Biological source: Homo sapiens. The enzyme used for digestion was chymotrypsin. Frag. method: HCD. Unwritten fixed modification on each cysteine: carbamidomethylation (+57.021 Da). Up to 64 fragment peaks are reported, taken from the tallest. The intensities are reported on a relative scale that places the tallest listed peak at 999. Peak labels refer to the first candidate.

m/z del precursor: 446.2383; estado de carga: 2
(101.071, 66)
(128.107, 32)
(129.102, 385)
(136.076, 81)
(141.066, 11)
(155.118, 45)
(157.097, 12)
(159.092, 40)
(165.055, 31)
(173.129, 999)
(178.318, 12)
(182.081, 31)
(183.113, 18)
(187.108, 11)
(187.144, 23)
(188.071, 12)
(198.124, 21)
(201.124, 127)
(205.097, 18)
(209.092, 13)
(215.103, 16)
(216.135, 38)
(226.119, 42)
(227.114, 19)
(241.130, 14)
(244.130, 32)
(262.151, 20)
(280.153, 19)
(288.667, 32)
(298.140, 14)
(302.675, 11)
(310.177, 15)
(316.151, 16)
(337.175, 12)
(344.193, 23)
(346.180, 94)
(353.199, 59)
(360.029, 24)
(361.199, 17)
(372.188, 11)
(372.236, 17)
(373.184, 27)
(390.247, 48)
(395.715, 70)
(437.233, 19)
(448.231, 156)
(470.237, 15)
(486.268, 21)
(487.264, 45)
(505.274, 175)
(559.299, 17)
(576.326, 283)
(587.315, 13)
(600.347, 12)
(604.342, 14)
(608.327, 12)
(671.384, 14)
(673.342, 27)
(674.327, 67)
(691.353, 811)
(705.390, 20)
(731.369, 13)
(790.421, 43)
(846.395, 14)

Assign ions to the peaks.
173.129 is a2 | 691.353 is y5 | 576.326 is y4 | 448.231 is y3 | 201.124 is b2 | 346.180 is y5 2+ | 395.715 is y6 2+ | 674.327 is y5-NH3 | 487.264 is internal-DKSR | 790.421 is y6 | 159.092 is imm(W) | 216.135 is internal-KS | 244.130 is internal-DK | 288.667 is y4 2+ | 673.342 is y5-H2O | 344.193 is b6 2+ | 198.124 is internal-KS-H2O | 280.153 is y4-NH3 2+ | 437.233 is precursor-H2O 2+ | 183.113 is b2-H2O | 205.097 is y1 | 559.299 is y4-NH3 | 372.236 is internal-KSR | 361.199 is y2 | 215.103 is internal-VD | 316.151 is b3 | 298.140 is b3-H2O | 337.175 is y5-H2O 2+ | 187.108 is internal-VD-CO

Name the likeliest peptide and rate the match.
TVDKSRW, almost certain

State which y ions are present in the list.
y1, y2, y3, y4, y5 and y6.

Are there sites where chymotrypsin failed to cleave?
No, none.

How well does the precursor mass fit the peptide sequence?
m/z (calc) = 446.2378; error = +1.2 ppm.

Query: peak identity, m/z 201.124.
m/z 201.124, ion b2, the first 2 residues (TV), charge 1+.